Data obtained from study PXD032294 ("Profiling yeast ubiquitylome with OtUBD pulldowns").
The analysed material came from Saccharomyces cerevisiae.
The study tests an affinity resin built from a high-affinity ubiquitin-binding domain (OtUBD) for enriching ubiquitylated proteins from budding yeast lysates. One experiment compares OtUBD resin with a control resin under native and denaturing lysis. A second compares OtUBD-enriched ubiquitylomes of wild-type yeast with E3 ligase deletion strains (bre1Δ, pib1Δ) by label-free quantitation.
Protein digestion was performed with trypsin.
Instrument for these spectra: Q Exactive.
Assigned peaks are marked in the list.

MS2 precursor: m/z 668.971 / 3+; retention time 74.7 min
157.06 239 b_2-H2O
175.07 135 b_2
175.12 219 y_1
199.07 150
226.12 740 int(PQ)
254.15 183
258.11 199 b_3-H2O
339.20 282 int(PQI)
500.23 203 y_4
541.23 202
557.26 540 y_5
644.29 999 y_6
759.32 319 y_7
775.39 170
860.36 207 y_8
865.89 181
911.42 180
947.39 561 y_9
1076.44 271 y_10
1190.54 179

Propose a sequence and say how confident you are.
SSTPQISDIESTDSGGMHR
Match confidence: 0.99

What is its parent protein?
Transposon Ty1-BL Gag-Pol polyprotein (TY1B-BL, Q12490), residues 1004 to 1022; the same sequence is also encoded elsewhere (other genes: 2).

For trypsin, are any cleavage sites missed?
No.

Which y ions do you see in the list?
y1, y4, y5, y6, y7, y8, y9 and y10.

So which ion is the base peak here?
The ion observed at m/z 644.29 is y_6. It represents the last 6 residues (SGGMHR), charge 1+.